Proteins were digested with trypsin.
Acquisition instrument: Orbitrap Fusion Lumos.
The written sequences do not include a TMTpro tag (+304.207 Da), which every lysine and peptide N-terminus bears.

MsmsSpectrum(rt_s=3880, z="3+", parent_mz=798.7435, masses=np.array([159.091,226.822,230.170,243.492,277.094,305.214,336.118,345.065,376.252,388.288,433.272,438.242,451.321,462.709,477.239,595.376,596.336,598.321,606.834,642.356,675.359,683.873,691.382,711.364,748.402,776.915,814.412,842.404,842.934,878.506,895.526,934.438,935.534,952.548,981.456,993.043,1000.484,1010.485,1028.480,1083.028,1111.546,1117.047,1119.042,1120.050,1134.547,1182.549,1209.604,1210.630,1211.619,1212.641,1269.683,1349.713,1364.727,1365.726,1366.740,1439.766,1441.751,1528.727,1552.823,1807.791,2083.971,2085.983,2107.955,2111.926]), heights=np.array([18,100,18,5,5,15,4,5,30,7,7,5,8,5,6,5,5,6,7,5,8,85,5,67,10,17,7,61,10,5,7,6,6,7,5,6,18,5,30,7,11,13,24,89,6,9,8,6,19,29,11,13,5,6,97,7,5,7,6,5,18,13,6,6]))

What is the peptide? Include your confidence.
AGYDMWPGPYGSGGSRK (99%)

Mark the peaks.
imm. W 159.091
tag ion 305.214
internal-GYD 336.118
b1 376.252
b2 433.272
y1 451.321
b3 596.336
y9-NH3++ 598.321
y9++ 606.834
y11-NH3++ 675.359
y11++ 683.873
b4 711.364
y12++ 776.915
a5 814.412
b5 842.404
y6-NH3 878.506
y6 895.526
y7-NH3 935.534
y7 952.548
a6 1000.484
b6 1028.480
b8 1182.549
y10 1269.683
y11-NH3 1349.713
y11 1366.740
y12 1552.823